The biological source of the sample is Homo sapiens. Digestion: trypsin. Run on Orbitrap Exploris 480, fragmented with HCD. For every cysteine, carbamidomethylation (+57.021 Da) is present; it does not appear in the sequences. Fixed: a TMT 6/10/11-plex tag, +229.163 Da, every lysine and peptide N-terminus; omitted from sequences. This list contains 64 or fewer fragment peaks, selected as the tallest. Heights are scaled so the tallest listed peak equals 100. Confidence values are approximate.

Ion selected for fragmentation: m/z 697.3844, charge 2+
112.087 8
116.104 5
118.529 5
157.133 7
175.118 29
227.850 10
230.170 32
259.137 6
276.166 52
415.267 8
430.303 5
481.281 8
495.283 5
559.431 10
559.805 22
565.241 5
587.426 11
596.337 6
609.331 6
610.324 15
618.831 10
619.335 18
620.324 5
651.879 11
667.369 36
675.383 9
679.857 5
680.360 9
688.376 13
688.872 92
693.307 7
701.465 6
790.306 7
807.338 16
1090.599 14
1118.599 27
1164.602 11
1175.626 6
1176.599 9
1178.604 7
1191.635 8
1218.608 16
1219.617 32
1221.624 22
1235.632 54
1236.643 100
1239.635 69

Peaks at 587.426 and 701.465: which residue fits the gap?
The difference is 114.039, which corresponds to asparagine (N), residue mass 114.043.

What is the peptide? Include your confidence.
KNQCETR
Certainty: 0.99

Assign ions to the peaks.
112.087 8 immonium R-NH3
116.104 5 unknown
118.529 5 unknown
157.133 7 unknown
175.118 29 y1
227.850 10 unknown
230.170 32 tag ion
259.137 6 y2-NH3
276.166 52 y2
415.267 8 unknown
430.303 5 unknown
481.281 8 unknown
495.283 5 b4²⁺
559.431 10 a1
559.805 22 b5²⁺
565.241 5 y4
587.426 11 b1
596.337 6 unknown
609.331 6 unknown
610.324 15 b6²⁺
618.831 10 unknown
619.335 18 unknown
620.324 5 unknown
651.879 11 unknown
667.369 36 unknown
675.383 9 unknown
679.857 5 unknown
680.360 9 unknown
688.376 13 parent-H2O²⁺
688.872 92 parent-NH3²⁺
693.307 7 unknown
701.465 6 b2
790.306 7 y6-NH3
807.338 16 y6
1090.599 14 a5
1118.599 27 b5
1164.602 11 unknown
1175.626 6 unknown
1176.599 9 unknown
1178.604 7 unknown
1191.635 8 unknown
1218.608 16 unknown
1219.617 32 unknown
1221.624 22 unknown
1235.632 54 unknown
1236.643 100 unknown
1239.635 69 unknown

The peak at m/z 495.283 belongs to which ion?
Identity of m/z 495.283: b4²⁺ - the first 4 residues (KNQC), charge 2+.